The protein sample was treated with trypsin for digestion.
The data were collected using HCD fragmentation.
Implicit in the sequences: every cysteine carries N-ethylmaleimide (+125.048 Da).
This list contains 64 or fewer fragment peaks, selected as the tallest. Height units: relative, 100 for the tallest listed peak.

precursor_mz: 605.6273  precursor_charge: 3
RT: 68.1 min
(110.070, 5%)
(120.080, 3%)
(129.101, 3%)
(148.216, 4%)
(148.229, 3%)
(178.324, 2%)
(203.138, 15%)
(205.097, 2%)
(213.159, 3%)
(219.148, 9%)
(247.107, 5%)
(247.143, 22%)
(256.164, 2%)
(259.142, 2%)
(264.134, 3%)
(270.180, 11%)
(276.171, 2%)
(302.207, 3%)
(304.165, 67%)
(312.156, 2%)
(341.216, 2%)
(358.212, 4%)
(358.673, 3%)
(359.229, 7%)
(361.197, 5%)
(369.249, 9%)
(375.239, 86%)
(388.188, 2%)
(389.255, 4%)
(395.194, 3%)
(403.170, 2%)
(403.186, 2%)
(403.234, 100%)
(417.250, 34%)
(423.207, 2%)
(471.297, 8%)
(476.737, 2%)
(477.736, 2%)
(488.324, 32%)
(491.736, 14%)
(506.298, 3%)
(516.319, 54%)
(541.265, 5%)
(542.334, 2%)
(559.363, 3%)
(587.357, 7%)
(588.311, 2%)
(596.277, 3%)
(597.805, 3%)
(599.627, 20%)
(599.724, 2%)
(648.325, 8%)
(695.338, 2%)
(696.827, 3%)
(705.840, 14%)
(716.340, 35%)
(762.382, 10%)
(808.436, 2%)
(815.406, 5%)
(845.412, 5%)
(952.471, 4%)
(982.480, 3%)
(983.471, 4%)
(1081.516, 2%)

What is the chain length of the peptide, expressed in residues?
The peptide has 14 residues.

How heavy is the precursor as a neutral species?
A neutral mass of 1813.860 Da follows from (m/z − 1.00728) × 3.

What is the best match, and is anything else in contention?
QYLDTLEHVPEEWR (99%)

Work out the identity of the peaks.
y2	361.197
y5	716.340
y5^2	358.673
y6	815.406
y7	952.471
y7^2	476.737
y8	1081.516
y8^2	541.265
y9^2	597.805
y10^2	648.325
y11^2	705.840
y12^2	762.382
y11-H2O^2	696.827
b3-NH3	388.188
b7-H2O	845.412
b8-H2O	982.480
b8-H2O^2	491.736
a2	264.134
prec-H2O^3	599.627
imm. H	110.070